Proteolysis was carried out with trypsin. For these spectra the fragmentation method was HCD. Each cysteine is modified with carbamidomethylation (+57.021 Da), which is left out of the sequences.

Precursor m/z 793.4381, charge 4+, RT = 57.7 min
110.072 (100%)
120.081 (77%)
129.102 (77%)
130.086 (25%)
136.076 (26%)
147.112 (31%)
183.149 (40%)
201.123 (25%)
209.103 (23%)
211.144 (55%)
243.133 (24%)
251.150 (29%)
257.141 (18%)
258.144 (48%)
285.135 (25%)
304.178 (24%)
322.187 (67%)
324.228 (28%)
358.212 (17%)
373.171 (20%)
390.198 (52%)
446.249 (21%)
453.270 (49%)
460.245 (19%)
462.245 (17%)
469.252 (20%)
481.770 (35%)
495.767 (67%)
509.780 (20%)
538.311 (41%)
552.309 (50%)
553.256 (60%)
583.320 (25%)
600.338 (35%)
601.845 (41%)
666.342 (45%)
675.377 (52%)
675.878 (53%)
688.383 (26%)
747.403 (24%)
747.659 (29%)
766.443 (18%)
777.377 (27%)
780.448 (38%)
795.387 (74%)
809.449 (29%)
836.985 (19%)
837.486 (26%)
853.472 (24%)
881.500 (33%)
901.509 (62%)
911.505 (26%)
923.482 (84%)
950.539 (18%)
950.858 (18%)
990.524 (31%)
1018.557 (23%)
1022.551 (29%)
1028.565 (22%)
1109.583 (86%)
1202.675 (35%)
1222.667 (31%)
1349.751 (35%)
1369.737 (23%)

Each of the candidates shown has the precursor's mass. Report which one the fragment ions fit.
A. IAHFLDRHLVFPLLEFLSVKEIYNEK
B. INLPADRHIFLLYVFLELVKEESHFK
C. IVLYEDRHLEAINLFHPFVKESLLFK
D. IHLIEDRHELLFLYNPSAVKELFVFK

Which one? A, IAHFLDRHLVFPLLEFLSVKEIYNEK.

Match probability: 0.99
Ion assignments:
immonium H: 110.072
immonium F: 120.081
y1-H2O: 129.102
y1-NH3: 130.086
immonium Y: 136.076
y1: 147.112
int. PL-CO: 183.149
int. LS: 201.123
int. AH: 209.103
int. PL: 211.144
int. LE: 243.133
int. HL: 251.150
int. HF-CO: 257.141
y2-H2O: 258.144
int. HF: 285.135
b3-H2O: 304.178
b3: 322.187
int. PLL: 324.228
int. FPL: 358.212
y3-NH3: 373.171
y3: 390.198
int. PLLE: 453.270
y7++: 462.245
b4: 469.252
b8++: 495.767
b9++: 552.309
y4: 553.256
int. PLLEF: 600.338
b10++: 601.845
y5: 666.342
b11++: 675.377
b11++ 13C: 675.878
y6-H2O: 777.377
b13++: 780.448
y6: 795.387
b14++: 836.985
b14++ 13C: 837.486
b7: 853.472
b15++: 901.509
y15++: 911.505
y7: 923.482
b8: 990.524
y8: 1022.551
y9: 1109.583
b10: 1202.675
y10: 1222.667
b11: 1349.751
y11: 1369.737